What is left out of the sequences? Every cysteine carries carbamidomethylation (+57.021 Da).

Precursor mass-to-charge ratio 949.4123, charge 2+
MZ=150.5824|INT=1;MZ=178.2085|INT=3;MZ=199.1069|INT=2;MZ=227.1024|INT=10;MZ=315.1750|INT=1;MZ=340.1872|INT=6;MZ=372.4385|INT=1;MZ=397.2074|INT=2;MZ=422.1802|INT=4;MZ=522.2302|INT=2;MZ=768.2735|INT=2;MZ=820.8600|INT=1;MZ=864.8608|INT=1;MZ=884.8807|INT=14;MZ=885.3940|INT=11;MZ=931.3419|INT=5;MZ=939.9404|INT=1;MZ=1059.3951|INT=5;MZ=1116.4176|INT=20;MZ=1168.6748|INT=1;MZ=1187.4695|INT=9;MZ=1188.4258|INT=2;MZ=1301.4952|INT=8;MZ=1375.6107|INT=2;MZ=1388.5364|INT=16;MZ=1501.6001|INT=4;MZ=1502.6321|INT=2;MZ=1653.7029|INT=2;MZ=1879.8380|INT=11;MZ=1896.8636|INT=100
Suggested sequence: GLPELSNAGGAYCADSCR
How sure: confident, 99%
Mods: only the fixed ones | Formula: C76H120N24O29S2 | Precursor error: +0.3 ppm | Intensity explained: 29% | Bond coverage: 8 of 17 | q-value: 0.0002 | Source protein: Glycogen debranching enzyme (LOC113495376, A0A7E5VNL0) | Protein's organism: Trichoplusia ni | Neutral mass: 1896.810 Da
Labelled peaks:
340.1872,int. LPE
397.2074,b4
422.1802,y3
768.2735,y6
931.3419,y7
1059.3951,y9
1116.4176,y10
1301.4952,y12
1388.5364,y13
1501.6001,y14

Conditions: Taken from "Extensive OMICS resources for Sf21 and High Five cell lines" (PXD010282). Species in the dataset: Spodoptera frugiperda and Trichoplusia ni. Recorded for this sample: strain: High Five; material: cells; extract: tryptic peptides, high pH reversed-phase prefractionated; method: MaxQuant Andromeda peak list, HCD FTMS. The digest was prepared with trypsin. Fragments with a clear isotope pattern were recalculated as singly charged ions.